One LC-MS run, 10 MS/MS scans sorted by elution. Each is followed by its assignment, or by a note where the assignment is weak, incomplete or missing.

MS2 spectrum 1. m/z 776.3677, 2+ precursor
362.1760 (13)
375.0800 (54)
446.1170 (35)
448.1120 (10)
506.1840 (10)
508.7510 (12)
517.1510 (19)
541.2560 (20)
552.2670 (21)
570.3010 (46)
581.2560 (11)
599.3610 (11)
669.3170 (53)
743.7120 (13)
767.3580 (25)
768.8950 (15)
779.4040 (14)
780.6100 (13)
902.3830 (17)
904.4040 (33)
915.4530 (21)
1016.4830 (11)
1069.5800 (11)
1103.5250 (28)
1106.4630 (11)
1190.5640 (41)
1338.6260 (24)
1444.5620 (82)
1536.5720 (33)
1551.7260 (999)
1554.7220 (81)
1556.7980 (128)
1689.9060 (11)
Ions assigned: y5 = 570.30 | y8 +GC(+57.02)K = 915.45 | y9 +T = 1016.48 | y9 2+ = 508.75 | y10 +S = 1103.53 | y10 2+ = 552.27 | y11 +S = 1190.56 | y12 2+ +F = 669.32 | b3 +DVF = 362.18 | parent-H2O 2+ = 767.36 | parent = 1551.73
Candidates:
1. DVFSSTGC(+57.02)KPNPSR (0.90)
Molecular formula: C64H102N20O23S | Intensity explained: 66% | Protein's organism: Homo sapiens

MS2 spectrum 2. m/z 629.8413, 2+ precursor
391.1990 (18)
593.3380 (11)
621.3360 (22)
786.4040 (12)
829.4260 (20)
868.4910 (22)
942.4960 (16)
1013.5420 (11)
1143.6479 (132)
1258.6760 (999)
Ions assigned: y3 +SER = 391.20 | y10 = 1143.65 | b8 = 868.49 | y7-NH3 = 829.43 | y8-NH3 = 942.50 | y9-NH3 = 1013.54 | parent-NH3 2+ = 621.34 | parent = 1258.68
Candidates:
1. DLALAIRDSER (0.60)
2. another sequence or form (0.40)

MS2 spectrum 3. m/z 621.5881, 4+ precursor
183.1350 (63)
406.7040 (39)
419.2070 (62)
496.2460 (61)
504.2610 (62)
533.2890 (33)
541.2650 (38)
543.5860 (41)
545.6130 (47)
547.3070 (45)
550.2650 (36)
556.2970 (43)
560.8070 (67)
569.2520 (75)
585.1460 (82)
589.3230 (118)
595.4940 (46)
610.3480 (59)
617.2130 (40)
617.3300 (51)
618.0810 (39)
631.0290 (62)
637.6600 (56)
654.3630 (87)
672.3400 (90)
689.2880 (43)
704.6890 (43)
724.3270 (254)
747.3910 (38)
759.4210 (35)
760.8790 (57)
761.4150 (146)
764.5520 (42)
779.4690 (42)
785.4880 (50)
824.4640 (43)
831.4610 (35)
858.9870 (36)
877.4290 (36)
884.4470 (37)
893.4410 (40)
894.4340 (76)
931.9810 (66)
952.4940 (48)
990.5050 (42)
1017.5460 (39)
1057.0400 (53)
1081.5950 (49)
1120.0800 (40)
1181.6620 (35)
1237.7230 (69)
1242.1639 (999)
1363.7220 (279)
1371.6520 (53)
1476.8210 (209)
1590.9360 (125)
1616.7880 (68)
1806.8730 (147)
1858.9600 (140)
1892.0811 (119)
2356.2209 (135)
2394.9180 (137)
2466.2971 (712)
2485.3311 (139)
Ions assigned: y8 = 831.46 | y10 +LH = 1081.60 | y13 +GPQ = 1363.72 | y14 +L = 1476.82 | b6 = 724.33 | b7 2+ +L = 419.21 | b8 +G = 894.43 | b9 2+ +I = 504.26 | b10 2+ +L = 560.81 | b11 2+ +G = 589.32 | b5-H2O = 569.25 | b9-NH3 = 990.51 | parent-NH3 4+ = 617.33 | parent 2+ = 1242.16
Candidates:
1. KAEEEHLGILGPQLHADVGDKVK (0.90)
Molecular formula: C109H179N31O35 | Intensity explained: 38% | Protein's organism: Homo sapiens

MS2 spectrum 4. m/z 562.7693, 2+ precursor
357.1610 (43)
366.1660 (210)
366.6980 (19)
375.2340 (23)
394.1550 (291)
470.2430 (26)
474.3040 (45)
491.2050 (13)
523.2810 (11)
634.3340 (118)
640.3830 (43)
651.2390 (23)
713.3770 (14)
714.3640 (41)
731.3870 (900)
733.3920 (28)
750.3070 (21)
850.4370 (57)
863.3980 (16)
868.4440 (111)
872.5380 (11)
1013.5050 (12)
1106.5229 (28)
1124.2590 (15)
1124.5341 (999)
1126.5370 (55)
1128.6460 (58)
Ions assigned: none made
Candidates: not identified

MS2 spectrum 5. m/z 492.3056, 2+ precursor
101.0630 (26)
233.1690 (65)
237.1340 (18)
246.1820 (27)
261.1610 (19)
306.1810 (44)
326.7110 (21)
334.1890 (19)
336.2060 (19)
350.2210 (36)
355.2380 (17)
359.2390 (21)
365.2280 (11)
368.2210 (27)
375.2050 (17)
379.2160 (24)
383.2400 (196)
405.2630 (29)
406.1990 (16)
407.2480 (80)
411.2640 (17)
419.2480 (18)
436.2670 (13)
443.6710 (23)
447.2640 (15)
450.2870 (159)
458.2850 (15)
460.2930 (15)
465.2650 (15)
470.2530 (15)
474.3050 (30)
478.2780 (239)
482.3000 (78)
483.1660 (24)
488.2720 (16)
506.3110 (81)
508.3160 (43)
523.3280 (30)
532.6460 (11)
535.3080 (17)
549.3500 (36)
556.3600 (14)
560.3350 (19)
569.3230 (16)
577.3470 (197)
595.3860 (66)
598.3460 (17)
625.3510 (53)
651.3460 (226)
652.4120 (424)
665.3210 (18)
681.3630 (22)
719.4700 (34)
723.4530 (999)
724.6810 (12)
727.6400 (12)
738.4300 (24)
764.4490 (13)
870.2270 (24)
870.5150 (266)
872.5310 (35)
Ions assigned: y2 +VK = 246.18 | y3 +H = 383.24 | y4 +V = 482.30 | y5 +L = 595.39 | y6 +G = 652.41 | y6 2+ = 326.71 | y7 +A = 723.45 | y8 +F = 870.52 | b2 +LF = 261.16 | b7 = 738.43 | b8 2+ +V = 419.25 | y3-H2O = 365.23 | a2 = 233.17 | int. VH = 237.13 | int. LVH = 350.22
Candidates:
1. LFAGLVHVK (0.99)
Molecular formula: C48H78N12O10 | Intensity explained: 55% | Protein's organism: Homo sapiens

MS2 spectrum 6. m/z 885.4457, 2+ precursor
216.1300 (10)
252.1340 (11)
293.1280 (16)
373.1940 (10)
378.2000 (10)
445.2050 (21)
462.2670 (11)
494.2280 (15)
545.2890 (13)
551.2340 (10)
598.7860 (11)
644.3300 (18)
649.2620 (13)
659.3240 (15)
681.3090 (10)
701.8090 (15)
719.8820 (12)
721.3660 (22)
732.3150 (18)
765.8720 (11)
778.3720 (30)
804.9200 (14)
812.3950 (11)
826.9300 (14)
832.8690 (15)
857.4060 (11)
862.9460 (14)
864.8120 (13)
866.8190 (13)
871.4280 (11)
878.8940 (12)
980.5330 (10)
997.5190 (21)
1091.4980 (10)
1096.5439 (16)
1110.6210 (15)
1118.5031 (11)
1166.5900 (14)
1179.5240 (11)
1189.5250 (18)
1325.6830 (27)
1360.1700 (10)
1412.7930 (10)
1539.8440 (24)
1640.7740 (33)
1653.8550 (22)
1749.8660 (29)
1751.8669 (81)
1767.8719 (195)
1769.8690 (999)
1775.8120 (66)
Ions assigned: y4 = 462.27 | y6 +QM = 721.37 | y8 +YL = 997.52 | y11 +NTL = 1325.68 | b4 = 445.21
Candidates:
1. DNSKNTLYLQMSSLR (0.90)
Molecular formula: C74H124N22O26S | Intensity explained: 5% | Protein's organism: Homo sapiens

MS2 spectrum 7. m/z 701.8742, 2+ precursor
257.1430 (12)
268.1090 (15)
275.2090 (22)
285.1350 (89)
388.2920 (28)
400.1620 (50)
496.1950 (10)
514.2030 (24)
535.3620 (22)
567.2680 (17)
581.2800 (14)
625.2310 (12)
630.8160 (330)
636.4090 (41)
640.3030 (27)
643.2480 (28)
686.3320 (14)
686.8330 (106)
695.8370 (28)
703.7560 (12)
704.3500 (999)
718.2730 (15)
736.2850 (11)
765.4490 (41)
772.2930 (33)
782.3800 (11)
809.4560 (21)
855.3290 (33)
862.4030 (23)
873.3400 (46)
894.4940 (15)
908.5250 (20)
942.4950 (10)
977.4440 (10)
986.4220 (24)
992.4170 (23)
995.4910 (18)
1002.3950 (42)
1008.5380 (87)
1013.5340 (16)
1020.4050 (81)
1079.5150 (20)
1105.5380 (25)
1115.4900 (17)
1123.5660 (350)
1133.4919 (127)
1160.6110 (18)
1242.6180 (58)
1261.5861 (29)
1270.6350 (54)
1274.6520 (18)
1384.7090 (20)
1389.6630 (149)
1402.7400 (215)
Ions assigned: y8 = 942.50 | y9 +A = 1013.53 | y10 +F = 1160.61 | y11 +N = 1274.65 | b9-NH3 = 995.49 | parent = 1402.74
Candidates:
1. KNFATSLYSMIK (0.90)
Molecular formula: C64H103N15O18S | Intensity explained: 8% | Protein's organism: Homo sapiens

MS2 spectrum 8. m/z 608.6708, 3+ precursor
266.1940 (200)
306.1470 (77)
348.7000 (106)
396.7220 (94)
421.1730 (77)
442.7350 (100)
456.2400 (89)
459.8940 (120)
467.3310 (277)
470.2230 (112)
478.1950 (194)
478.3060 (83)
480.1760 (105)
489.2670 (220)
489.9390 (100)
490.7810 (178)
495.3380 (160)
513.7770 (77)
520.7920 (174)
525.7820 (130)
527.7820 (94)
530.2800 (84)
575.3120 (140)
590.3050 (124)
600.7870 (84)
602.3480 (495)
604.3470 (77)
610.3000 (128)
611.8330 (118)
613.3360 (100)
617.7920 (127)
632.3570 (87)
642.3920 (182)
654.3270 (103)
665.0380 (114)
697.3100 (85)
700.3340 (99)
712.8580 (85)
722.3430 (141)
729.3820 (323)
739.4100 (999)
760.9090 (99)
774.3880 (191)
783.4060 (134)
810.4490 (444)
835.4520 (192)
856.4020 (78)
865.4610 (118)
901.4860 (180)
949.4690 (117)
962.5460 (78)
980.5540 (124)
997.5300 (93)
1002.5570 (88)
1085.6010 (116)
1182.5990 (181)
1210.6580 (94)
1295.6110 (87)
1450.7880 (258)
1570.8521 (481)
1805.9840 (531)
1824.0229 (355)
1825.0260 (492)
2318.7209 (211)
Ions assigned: y5 = 602.35 | y6 +H = 739.41 | y8 +IQ = 980.55 | y8 2+ = 490.78 | y10 +VM = 1210.66 | b10 = 1085.60 | b11 2+ +H = 611.83 | b13 +VE = 1450.79 | y8-H2O = 962.55 | y14-H2O 2+ = 810.45 | b7-NH3 2+ = 348.70 | b14-NH3 2+ = 774.39
Candidates:
1. VSKAVEVMIQHVENLK (0.90)
Molecular formula: C80H138N22O24S | Intensity explained: 29% | Protein's organism: Homo sapiens

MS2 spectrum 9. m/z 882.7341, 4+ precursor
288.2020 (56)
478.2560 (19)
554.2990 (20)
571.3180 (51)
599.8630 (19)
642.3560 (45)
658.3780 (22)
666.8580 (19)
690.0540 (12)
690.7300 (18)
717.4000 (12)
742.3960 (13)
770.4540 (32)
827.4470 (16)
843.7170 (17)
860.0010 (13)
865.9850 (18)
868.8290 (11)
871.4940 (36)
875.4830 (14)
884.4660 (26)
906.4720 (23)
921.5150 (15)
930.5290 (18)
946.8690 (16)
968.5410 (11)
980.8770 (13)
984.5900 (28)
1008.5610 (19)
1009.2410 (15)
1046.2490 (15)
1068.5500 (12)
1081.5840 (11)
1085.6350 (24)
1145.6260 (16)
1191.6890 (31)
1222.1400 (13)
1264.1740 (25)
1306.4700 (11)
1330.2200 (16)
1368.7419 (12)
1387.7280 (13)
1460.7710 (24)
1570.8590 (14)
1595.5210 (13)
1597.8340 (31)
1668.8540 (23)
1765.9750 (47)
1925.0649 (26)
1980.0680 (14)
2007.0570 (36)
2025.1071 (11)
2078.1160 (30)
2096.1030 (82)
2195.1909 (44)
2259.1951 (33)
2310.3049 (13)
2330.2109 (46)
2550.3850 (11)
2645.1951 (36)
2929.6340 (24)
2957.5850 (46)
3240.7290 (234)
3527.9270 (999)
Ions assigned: y2 +LR = 288.20 | y5 +PAD = 571.32 | y6 +A = 642.36 | y7 +K = 770.45 | y8 +T = 871.49 | y9 +L = 984.59 | y10 +T = 1085.64 | y11 2+ +L = 599.86 | y18 2+ = 930.53 | y20 3+ +HA = 690.05 | b14 2+ = 666.86 | b16 +GA = 1460.77 | b17 +H = 1597.83 | b18 +A = 1668.85 | b22 = 2025.11 | b23 +A = 2096.10 | b24 +Y = 2259.20 | b25 +A = 2330.21 | b26 2+ +L = 1222.14 | b31 = 2957.59 | b34 +PAD = 3240.73 | y5-NH3 = 554.30 | y18-H2O 2+ = 921.52 | b22-H2O = 2007.06 | b23-H2O = 2078.12 | b27-NH3 2+ = 1264.17 | parent = 3527.93
Candidates:
1. ASSFLGEKASAGLLGAHAAAITAYALTLTKAPADLR (0.90)
Molecular formula: C158H259N43O48 | Intensity explained: 75% | Protein's organism: Homo sapiens

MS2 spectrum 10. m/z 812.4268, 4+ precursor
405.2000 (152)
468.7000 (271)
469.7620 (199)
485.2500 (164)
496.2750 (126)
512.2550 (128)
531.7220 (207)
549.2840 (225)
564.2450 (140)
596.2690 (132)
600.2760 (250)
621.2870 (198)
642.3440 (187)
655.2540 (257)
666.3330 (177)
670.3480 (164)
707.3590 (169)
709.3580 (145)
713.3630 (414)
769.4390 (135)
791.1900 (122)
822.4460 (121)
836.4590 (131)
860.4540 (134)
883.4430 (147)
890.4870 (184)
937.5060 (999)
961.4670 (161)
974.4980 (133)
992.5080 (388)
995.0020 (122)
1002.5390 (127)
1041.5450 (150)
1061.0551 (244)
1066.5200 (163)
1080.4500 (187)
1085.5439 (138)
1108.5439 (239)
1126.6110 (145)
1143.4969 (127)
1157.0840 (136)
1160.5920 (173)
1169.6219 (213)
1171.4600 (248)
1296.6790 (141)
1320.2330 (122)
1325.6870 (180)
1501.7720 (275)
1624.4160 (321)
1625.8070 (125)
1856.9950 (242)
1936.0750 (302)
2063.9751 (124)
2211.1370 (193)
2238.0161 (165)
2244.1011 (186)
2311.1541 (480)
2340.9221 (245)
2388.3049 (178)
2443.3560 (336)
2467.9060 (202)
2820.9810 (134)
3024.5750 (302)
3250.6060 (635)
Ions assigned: y3 +YFR = 485.25 | y4 +D = 600.28 | y5 +L = 713.36 | y7 +TF = 961.47 | y8 +F = 1108.54 | y18 = 2244.10 | b19-H2O 2+ = 1061.06
Candidates:
1. LLHLEGNLLHQLHPSTFSTFTFLDYFR (0.60)
2. another sequence or form (0.40)

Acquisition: organism=Homo sapiens. Proteolysis was carried out with trypsin. Spectra from maXis.